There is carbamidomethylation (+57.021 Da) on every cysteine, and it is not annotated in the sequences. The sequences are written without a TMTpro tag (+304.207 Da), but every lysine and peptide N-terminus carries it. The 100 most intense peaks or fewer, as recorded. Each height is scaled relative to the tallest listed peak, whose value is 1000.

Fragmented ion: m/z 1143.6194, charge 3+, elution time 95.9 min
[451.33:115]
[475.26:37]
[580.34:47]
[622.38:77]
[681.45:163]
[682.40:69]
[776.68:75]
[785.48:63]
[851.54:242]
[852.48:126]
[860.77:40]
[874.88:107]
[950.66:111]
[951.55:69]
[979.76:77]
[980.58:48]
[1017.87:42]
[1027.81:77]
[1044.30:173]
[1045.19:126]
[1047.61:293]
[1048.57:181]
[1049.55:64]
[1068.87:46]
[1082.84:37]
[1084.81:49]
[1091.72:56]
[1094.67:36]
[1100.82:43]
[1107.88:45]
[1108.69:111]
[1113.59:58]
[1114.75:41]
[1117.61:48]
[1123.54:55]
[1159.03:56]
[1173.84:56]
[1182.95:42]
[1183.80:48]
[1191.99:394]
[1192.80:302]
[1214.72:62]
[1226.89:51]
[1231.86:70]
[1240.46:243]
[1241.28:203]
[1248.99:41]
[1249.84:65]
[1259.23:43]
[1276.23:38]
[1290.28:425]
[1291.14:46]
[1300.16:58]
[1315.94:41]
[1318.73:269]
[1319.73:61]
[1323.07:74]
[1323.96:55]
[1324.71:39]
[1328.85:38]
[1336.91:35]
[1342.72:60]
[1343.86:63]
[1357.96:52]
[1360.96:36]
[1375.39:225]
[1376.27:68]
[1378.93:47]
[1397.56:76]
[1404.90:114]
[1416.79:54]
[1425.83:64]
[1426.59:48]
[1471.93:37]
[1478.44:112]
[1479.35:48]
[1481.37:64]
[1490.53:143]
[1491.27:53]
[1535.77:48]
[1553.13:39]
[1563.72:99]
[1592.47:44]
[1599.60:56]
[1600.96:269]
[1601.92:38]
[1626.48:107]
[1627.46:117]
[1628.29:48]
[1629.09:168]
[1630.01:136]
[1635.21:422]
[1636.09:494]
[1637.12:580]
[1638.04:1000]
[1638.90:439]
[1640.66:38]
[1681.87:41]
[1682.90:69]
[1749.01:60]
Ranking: {"GLFYFDNSFRPVPLEQTYVGITEK": 0.99}
PTMs: only the fixed ones
Chemical formula: C149[13C]14H244N32[15N]4O44
Theoretical neutral mass: 3427.8313 Da
Mass error: +1.5 ppm
Intensity explained: 25%
Bonds covered: 14 of 23
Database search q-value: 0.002
Protein: U5 small nuclear ribonucleoprotein 200 kDa helicase (SNRNP200, O75643)
Organism: Homo sapiens
Neutral mass: 3427.836 Da
Residues whose order the peaks leave open: G1-L2, F5-D6, N7-V12, P13-L14, G20-I21
Assignments: y1 (451.33); b2 (475.26); y2 (580.34); b3 (622.38); y3 (681.45); y3 isotope (682.40); b4 (785.48); y5 (851.54); y5 isotope (852.48); b12 2+ (874.88); y6 (950.66); y6 isotope (951.55); b15 2+ (1044.30); b6 (1047.61); b6 isotope (1048.57); y7 (1113.59); y7 isotope (1114.75); y18 2+ (1191.99); y8 (1214.72); b18 2+ or y19-H2O 2+ (1240.46); y9 (1342.72); y9 isotope (1343.86); y10 (1471.93); y12 (1681.87)

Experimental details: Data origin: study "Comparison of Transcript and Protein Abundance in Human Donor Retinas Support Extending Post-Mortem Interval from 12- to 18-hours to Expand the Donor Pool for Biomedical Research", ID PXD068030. Sample: Homo sapiens. The sample: material: retina (macular punch inferior to fovea); mixed in multiplex: post-mortem interval 12 h and 18 h, 7 donors; fraction: high pH fraction 33% acetonitrile. The proteins had been digested by trypsin. Which instrument and fragmentation? Orbitrap Eclipse and CID. Low-resolution MS/MS; allow 0.5 m/z on fragment masses.